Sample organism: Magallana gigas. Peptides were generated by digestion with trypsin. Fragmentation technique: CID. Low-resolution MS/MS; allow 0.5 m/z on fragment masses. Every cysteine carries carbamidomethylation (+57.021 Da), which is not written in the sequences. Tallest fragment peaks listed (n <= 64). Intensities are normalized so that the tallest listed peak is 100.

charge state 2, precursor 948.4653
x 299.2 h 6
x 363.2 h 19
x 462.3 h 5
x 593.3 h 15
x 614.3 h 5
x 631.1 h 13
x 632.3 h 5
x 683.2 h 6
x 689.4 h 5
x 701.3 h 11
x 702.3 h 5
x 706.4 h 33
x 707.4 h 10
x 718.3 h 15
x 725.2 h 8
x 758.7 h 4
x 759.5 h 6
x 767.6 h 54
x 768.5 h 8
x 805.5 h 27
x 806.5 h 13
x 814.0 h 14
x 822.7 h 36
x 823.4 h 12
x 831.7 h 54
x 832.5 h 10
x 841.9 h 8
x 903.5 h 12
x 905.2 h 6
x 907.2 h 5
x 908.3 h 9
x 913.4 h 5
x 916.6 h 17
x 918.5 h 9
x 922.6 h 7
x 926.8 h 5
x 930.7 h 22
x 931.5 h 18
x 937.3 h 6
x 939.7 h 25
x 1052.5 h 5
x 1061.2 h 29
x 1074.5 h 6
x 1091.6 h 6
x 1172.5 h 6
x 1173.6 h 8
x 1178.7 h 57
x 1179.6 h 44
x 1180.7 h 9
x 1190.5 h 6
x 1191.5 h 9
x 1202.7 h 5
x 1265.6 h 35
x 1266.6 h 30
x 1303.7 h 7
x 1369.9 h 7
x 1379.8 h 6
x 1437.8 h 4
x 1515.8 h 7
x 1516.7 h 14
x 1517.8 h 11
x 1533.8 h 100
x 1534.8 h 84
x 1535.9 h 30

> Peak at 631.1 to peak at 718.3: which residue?
The distance between the peaks is 87.2, which fits the residue mass of serine (S), 87.0.

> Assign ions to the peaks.
462.3 y4, 593.3 y5 +M, 706.4 y6 +L, 805.5 y7 +V, 918.5 y8 +I, 1178.7 y10 +PY, 1265.6 y11 +S, 1379.8 y12 +N, 1533.8 y14 +PG, 767.6 y14 2+, 831.7 y15 2+ +Q, 905.2 y16 2+ +M(ox), 363.2 b3 +SM(ox)Q, 631.1 b6 +PGN, 718.3 b7 +S, 1091.6 b10 +PYI, 1190.5 b11 +V, 1303.7 b12 +L, 689.4 y6-NH3, 1515.8 y14-H2O, 1516.7 y14-NH3, 614.3 b6-NH3, 701.3 b7-NH3, 1074.5 b10-NH3, 1172.5 b11-H2O, 1173.6 b11-NH3, 939.7 parent-H2O 2+, 632.3 b6 13C, 702.3 b7-NH3 13C, 707.4 y6 13C, 806.5 y7 13C, 1179.6 y10 13C, 1266.6 y11 13C, 1517.8 y14-NH3 13C, 1534.8 y14 13C

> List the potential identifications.
* SM(ox)QPGNSPYIVLMDSLK	high

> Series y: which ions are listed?
y4, y5, y6, y7, y8, y10, y11, y12, y14, y15 and y16.

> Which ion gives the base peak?
Ion: y14. m/z: 1533.8. Corresponds to the last 14 residues (PGNSPYIVLMDSLK), charge 1+.